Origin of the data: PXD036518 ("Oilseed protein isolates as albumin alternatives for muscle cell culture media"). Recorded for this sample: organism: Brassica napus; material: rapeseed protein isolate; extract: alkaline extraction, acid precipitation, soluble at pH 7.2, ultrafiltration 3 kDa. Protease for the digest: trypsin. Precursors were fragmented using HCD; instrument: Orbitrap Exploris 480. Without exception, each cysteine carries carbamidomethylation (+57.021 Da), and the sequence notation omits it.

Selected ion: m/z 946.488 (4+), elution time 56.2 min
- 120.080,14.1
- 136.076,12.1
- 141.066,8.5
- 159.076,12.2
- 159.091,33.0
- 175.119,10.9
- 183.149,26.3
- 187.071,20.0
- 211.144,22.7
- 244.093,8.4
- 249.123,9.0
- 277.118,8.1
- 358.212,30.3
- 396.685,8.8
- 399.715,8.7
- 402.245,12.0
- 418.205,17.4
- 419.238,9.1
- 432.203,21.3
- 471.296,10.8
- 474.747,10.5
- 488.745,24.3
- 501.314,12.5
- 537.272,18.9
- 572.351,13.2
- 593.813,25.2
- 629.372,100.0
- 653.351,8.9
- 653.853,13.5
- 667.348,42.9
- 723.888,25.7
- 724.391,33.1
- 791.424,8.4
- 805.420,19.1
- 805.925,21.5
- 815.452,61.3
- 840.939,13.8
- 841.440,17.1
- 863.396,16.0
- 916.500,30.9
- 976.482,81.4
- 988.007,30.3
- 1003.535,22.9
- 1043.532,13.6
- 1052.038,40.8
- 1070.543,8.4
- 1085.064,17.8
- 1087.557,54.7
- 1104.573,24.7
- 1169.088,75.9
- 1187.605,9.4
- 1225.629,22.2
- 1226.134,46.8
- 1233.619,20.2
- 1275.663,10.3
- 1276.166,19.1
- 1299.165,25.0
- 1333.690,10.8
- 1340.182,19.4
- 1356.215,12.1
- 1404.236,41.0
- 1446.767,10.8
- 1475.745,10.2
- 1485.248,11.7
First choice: GEGEGKPHAIPIFLYAQGFRPNAVETSTWGAVNLR
Confidence in the match: firm, 99%
Mods: none
Monoisotopic mass: 3781.9329 Da
Share of listed intensity explained: 90%
Bonds covered: 24 of 34
Protein: (rape) hypothetical protein (DARMORV10_C09P06480.1, A0A816IYR8)
Protein's organism: Brassica napus
Observed mass: 3781.923 Da
Order not shown by the fragments: G1-E2, E4-H8, G18-R20, P21-A23, N33-L34
Labelled peaks:
- y1, 175.12
- y3, 402.25
- y4, 501.31
- y5, 572.35
- y6, 629.37
- y7, 815.45
- y8, 916.50
- y9, 1003.54
- y10, 1104.57
- y11, 1233.62
- y18²⁺, 988.01
- y19²⁺, 1052.04
- y20²⁺, 1087.56
- y21²⁺, 1169.09
- y22²⁺, 1225.63
- y23²⁺, 1299.17
- y25²⁺, 1404.24
- b2, 187.07
- b3, 244.09
- b8²⁺, 396.69
- b9, 863.40
- b9²⁺, 432.20
- b10, 976.48
- b10²⁺, 488.75
- b11²⁺, 537.27
- b12²⁺, 593.81
- b13, 1333.69
- b13²⁺, 667.35
- b14, 1446.77
- b14²⁺, 723.89
- b15²⁺, 805.42
- b16²⁺, 840.94
- b20²⁺, 1085.06
- b23²⁺, 1226.13
- b24²⁺, 1275.66
- b25²⁺, 1340.18
- y7-NH3²⁺, 399.72
- b28-H2O²⁺, 1475.75
- a2, 159.08
- IP-CO internal, 183.15
- IP internal, 211.14
- PIF internal, 358.21
- PHAI internal, 419.24
- IPIF internal, 471.30
- imm. F, 120.08
- imm. Y, 136.08
- imm. W, 159.09
- b14²⁺ M+1, 724.39
- b15²⁺ M+1, 805.93
- b16²⁺ M+1, 841.44
- b24²⁺ M+1, 1276.17